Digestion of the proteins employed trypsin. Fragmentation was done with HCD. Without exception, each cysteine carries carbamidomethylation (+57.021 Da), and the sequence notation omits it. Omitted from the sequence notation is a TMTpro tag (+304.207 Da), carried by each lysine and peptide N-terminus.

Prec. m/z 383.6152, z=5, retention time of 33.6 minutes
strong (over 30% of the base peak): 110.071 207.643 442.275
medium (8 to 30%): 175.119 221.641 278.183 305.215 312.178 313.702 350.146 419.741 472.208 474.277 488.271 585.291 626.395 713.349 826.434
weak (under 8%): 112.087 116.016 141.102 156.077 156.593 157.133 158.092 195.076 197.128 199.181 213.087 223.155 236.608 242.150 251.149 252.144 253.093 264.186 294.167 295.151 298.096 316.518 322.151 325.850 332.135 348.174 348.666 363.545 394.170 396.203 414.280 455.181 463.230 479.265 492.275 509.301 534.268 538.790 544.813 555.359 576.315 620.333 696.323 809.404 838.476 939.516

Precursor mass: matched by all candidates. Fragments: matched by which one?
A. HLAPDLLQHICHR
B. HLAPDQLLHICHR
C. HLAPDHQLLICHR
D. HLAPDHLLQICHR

HLAPDHLLQICHR, labeled D. Totals of matched b and y ions: 15 for A, 15 for B, 18 for C and 22 for D.

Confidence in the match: secure
Peak assignments: [(110.07, "imm H"), (112.09, "imm R-NH3"), (156.59, "y2(2+)"), (158.09, "y1-NH3"), (175.12, "y1"), (213.09, "int. PD"), (221.64, "b1(2+)"), (223.16, "int. HL-CO"), (236.61, "y3(2+)"), (242.15, "int. LQ"), (251.15, "int. HL"), (253.09, "int. DH"), (278.18, "b2(2+)"), (294.17, "y2-H2O"), (295.15, "y2-NH3"), (298.10, "int. CH"), (305.22, "intact tag"), (312.18, "y2"), (313.70, "b3(2+)"), (325.85, "b6(3+)"), (348.67, "y5-NH3(2+)"), (350.15, "int. PDH"), (363.55, "b7(3+)"), (414.28, "a1"), (419.74, "b5(2+)"), (442.28, "b1"), (455.18, "y3-NH3"), (463.23, "int. PDHL"), (472.21, "y3"), (479.27, "b6-H2O(2+)"), (488.27, "b6(2+)"), (538.79, "y8(2+)"), (544.81, "b7(2+)"), (555.36, "b2"), (576.32, "int. PDHLL"), (585.29, "y4"), (626.40, "b3"), (696.32, "y5-NH3"), (713.35, "y5"), (809.40, "y6-NH3"), (826.43, "y6"), (838.48, "b5"), (939.52, "y7")]